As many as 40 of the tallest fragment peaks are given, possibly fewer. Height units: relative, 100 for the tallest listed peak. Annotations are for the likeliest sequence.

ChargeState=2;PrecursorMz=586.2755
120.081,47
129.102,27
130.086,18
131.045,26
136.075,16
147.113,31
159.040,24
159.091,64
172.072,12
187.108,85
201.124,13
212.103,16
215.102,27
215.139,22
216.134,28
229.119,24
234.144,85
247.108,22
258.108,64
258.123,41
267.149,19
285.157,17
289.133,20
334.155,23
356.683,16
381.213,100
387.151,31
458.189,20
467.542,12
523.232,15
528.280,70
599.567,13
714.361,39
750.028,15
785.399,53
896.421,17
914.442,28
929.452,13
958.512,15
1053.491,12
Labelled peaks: y1 +K (147.113), y2 +S (234.144), y3 +F (381.213), y4 +F (528.280), y5 +W (714.361), y6 +A (785.399), y7 +E (914.442), b1 +(carb)-D (159.040), b2 +V (258.108), b3 +E (387.151), b4 +A (458.189), y1-H2O (129.102), y1-NH3 (130.086), y2-H2O (216.134), a1 (131.045), internal-VE-CO (201.124), internal-VE (229.119), internal-AW (258.123), internal-WF (334.155), F immonium (120.081), W immonium (159.091)
Candidates, best first:
1. (carb)-DVEAWFFSK (secure, 99%)
Formula: C56H74N12O16
Calculated mass: 1170.5346 Da
Intensity explained: 69%
Backbone bonds with an ion: 8 of 8
Protein's organism: Homo sapiens
Observed mass: 1170.536 Da
Residues whose order the peaks leave open: none

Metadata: Organism(s): Homo sapiens. The sample: clinical group: histologically normal; time: adult; material: esophagus; extract: basic reversed-phase peptide fractionation; method: basic reversed-phase fractionation, LTQ Orbitrap Elite; fraction: 16. Protease used: trypsin. These are HCD spectra.